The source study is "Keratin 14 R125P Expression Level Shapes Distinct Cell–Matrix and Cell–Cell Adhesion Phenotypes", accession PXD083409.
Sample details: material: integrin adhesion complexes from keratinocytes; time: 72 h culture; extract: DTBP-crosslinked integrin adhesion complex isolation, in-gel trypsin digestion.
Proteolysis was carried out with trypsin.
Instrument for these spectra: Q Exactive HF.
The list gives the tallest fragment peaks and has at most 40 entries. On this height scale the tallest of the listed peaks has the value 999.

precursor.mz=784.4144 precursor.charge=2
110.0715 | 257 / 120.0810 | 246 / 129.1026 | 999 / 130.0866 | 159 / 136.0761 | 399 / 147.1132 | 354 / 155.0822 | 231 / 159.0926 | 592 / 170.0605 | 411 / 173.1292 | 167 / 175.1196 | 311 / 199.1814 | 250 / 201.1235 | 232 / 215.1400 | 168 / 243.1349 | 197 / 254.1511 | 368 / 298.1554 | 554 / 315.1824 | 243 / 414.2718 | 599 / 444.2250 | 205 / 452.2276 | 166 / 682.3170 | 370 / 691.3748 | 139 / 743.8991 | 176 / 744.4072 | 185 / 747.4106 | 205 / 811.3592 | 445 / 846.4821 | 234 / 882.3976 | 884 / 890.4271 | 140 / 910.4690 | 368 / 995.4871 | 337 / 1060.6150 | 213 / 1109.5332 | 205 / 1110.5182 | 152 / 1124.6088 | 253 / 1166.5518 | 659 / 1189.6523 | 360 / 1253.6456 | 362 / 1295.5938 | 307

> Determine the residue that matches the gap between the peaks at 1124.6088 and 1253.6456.
The two peaks differ by 129.0368; this matches glutamate (E), residue mass 129.0426.

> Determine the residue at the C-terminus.
The residue is lysine (K).

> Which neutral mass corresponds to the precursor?
1566.814 Da, calculated as (m/z − 1.00728) × 2.

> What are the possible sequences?
1) WKETLYSVM(+15.99)PGLK	almost certain, 99%

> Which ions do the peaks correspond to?
mz,ion
147.1132,y1
414.2718,y4
747.4106,y7
910.4690,y8
1124.6088,y10
1253.6456,y11
691.3748,y12^2+
315.1824,b2
444.2250,b3
129.1026,y1-H2O
130.0866,y1-NH3
1189.6523,y11-CH4SO
298.1554,b2-NH3
136.0761,imm Y
159.0926,imm W

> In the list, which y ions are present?
y1, y4, y7, y8, y10, y11 and y12.